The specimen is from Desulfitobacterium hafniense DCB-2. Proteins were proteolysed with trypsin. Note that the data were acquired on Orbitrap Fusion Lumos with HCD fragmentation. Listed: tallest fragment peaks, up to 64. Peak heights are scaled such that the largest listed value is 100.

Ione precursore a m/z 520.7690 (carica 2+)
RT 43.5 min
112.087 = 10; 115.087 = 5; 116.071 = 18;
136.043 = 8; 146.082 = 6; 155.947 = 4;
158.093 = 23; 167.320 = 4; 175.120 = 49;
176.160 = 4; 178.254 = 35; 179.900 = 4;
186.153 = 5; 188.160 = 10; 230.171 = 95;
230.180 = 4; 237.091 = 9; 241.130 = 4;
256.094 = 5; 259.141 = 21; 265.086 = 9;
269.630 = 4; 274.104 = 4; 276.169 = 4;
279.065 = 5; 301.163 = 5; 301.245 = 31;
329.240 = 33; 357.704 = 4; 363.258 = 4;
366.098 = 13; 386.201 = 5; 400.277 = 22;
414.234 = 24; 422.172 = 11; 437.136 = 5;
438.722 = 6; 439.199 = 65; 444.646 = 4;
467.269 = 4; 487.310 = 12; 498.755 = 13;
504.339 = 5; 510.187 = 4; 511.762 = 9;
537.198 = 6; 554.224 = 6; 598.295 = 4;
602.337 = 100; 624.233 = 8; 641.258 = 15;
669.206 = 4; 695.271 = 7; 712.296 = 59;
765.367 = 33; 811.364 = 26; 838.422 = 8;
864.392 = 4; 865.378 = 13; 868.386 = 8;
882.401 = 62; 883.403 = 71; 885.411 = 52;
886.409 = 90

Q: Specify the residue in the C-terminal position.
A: It is arginine (R).

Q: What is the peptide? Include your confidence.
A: (+229.16)-VASDM(+31.99)TR [0.90]

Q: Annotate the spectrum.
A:
175.120,y1
276.169,y2
439.199,y3
554.224,y4
641.258,y5
712.296,y6
329.240,b1
400.277,b2
487.310,b3
602.337,b4
765.367,b5
158.093,y1-NH3
259.141,y2-NH3
422.172,y3-NH3
537.198,y4-NH3
624.233,y5-NH3
695.271,y6-NH3
301.245,a1
511.762,prec-H2O++
237.091,int(M(+31.99)T-CO)
256.094,int(ASD-H2O)
265.086,int(M(+31.99)T)
274.104,int(ASD)
279.065,int(DM(+31.99))
366.098,int(SDM(+31.99))
437.136,int(ASDM(+31.99))
112.087,Imm-R-NH3
230.171,cleaved tag

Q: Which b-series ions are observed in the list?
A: b1, b2, b3, b4 and b5.

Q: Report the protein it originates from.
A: Ribonucleoside-diphosphate reductase (Dhaf_0267, B8G0R6), residues 353 to 359.